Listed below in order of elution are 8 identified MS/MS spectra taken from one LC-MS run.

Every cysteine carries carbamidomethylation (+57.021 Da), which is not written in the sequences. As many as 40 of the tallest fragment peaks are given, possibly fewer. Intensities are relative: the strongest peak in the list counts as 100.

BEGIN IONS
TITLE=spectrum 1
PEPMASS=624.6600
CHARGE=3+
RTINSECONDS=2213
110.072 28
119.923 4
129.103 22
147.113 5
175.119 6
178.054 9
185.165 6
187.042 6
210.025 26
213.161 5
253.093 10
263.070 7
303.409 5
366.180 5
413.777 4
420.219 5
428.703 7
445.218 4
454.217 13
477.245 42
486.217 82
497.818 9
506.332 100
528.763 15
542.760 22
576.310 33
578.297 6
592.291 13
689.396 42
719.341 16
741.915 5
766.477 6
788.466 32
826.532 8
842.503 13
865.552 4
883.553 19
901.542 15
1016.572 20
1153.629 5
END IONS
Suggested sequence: M[Oxidation]DKSQIHDIVLVGGSTR (99%)
Matched intensity: 59%
Bond coverage: 10 of 16
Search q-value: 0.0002
Peak annotations:
- 110.07: imm(H)
- 175.12: y1
- 185.17: internal-IV-CO
- 213.16: internal-IV
- 253.09: internal-HD
- 263.07: b2
- 366.18: internal-IHD
- 420.22: y4
- 428.70: b7^2+
- 477.25: y5
- 486.22: b8^2+
- 542.76: b9^2+
- 576.31: y6
- 592.29: b10^2+
- 689.40: y7
- 719.34: b6
- 788.47: y8
- 901.54: y9
- 1016.57: y10
- 1153.63: y11

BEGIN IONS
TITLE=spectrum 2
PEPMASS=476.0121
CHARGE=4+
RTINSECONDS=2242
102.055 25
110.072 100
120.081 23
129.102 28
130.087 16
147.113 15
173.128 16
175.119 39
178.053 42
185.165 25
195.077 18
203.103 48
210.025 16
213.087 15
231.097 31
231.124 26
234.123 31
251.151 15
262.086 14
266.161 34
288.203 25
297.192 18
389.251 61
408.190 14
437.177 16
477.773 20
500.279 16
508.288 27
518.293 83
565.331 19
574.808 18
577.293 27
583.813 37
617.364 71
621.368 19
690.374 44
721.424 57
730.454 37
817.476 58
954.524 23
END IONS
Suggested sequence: KHLEINPDHSIVETLR (99%)
Matched intensity: 62%
Bond coverage: 11 of 15
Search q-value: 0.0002
Peak annotations:
- 102.06: imm(E)
- 110.07: imm(H)
- 175.12: y1
- 203.10: internal-ET-CO
- 213.09: internal-PD
- 231.10: internal-ET
- 251.15: internal-HL
- 266.16: b2
- 288.20: y2
- 389.25: y3
- 437.18: internal-PDHS
- 477.77: y8^2+
- 500.28: y4-H2O
- 508.29: b4
- 518.29: y4
- 574.81: y10-H2O^2+
- 577.29: b10-H2O^2+
- 583.81: y10^2+
- 617.36: y5
- 621.37: b5
- 817.48: y7

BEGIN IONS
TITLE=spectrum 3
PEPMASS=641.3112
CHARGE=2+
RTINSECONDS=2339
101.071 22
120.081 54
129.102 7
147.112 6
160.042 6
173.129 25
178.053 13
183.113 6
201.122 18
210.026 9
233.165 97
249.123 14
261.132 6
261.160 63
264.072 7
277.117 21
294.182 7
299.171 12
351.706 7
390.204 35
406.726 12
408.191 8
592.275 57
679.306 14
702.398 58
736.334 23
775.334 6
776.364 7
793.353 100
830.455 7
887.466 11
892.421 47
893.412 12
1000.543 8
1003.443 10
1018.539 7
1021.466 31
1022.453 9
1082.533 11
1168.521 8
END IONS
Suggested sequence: LFEVGGSPSCTK (99%)
Matched intensity: 68%
Bond coverage: 9 of 11
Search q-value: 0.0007
Peak annotations:
- 120.08: imm(F)
- 129.10: y1-H2O
- 147.11: y1
- 233.17: a2
- 249.12: internal-FE-CO
- 261.16: b2
- 277.12: internal-FE
- 390.20: b3
- 408.19: y3
- 592.28: y5
- 679.31: y6
- 736.33: y7
- 775.33: y8-H2O
- 793.35: y8
- 892.42: y9
- 1003.44: y10-H2O
- 1021.47: y10
- 1168.52: y11

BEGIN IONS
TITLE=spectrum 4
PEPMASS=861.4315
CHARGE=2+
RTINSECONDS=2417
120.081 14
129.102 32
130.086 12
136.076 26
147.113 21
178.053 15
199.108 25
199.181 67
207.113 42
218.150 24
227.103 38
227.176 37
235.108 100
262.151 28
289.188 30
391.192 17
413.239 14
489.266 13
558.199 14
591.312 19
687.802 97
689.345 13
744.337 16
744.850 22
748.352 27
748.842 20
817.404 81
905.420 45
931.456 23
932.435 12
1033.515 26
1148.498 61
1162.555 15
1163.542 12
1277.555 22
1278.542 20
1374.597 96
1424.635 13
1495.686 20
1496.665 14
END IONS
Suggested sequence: LIADFEKSEAEAEAAK (99%)
Matched intensity: 35%
Bond coverage: 11 of 15
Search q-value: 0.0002
Peak annotations:
- 120.08: imm(F)
- 129.10: y1-H2O
- 130.09: y1-NH3
- 147.11: y1
- 199.18: a2
- 218.15: y2
- 227.18: b2
- 289.19: y3
- 413.24: b4
- 489.27: y5
- 689.35: b6
- 744.34: b14-NH3^2+
- 748.35: y14^2+
- 905.42: y9
- 1033.52: b9
- 1162.56: y11
- 1424.64: y13
- 1495.69: y14
Likely co-fragmented peptide: YALPEGCNPETVESR [z=2] - b2 235.11, y2 262.15, y3 391.19, y5 591.31, y7 817.40, y10 1148.50, y12 1374.60

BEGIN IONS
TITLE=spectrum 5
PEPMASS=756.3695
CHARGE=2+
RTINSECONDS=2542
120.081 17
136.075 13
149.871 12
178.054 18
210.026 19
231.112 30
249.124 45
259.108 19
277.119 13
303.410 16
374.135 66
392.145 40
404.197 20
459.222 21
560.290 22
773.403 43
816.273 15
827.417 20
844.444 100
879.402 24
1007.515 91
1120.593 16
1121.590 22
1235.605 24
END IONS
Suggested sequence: EFDLYANVRPCK (99%)
Matched intensity: 79%
Bond coverage: 7 of 11
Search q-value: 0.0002
Peak annotations:
- 120.08: imm(F)
- 136.08: imm(Y)
- 249.12: a2
- 259.11: b2-H2O
- 277.12: b2
- 374.14: b3-H2O
- 392.15: b3
- 404.20: y3
- 560.29: y4
- 773.40: y6
- 827.42: y7-NH3
- 844.44: y7
- 1007.52: y8
- 1120.59: y9
- 1121.59: y9 isotope
- 1235.61: y10

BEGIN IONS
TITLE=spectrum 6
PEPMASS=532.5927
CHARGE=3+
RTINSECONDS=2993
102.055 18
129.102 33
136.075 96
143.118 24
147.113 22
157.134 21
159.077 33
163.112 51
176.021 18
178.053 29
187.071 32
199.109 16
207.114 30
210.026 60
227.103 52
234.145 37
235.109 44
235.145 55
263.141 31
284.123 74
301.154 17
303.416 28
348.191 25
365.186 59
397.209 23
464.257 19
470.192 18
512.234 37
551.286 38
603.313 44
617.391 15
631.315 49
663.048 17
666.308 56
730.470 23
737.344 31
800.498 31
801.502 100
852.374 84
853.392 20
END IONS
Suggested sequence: YALPEGIDADSVMSK (99%)
Matched intensity: 54%
Bond coverage: 11 of 14
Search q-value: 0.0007
Peak annotations:
- 102.06: imm(E)
- 129.10: y1-H2O
- 136.08: imm(Y)
- 147.11: y1
- 207.11: a2
- 234.15: y2
- 235.11: b2
- 284.12: internal-PEG
- 348.19: b3
- 365.19: y3
- 397.21: internal-LPEG
- 464.26: y4
- 512.23: internal-PEGID
- 551.29: y5
- 603.31: a6
- 631.32: b6
- 666.31: y6
- 737.34: y7
- 852.37: y8

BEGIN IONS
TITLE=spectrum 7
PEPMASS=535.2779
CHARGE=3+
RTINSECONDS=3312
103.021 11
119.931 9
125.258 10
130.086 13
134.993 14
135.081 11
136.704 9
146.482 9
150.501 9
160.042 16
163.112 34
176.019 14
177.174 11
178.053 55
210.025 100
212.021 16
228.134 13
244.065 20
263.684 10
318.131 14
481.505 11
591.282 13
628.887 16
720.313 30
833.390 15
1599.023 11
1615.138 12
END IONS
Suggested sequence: TTDILNIIEDQNSK (90%)
Matched intensity: 17%
Bond coverage: 4 of 13
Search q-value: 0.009
Peak annotations:
- 130.09: y1-NH3
- 318.13: b3
- 591.28: y5
- 720.31: y6
- 833.39: y7

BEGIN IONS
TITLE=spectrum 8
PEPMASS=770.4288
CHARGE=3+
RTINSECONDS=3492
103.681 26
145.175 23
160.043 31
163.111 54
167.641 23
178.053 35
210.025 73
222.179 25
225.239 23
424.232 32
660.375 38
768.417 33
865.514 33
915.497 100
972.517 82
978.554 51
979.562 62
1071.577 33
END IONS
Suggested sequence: LPLQSQTPIIM[Oxidation]VGPGTGLAPFR (90%)
Matched intensity: 51%
Bond coverage: 6 of 21
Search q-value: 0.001
Peak annotations:
- 660.38: y6
- 768.42: b7
- 915.50: y9
- 972.52: y10
- 978.55: b9
- 979.56: b9 isotope
- 1071.58: y11

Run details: Digestion: trypsin. Spectra were recorded on Q Exactive using HCD fragmentation.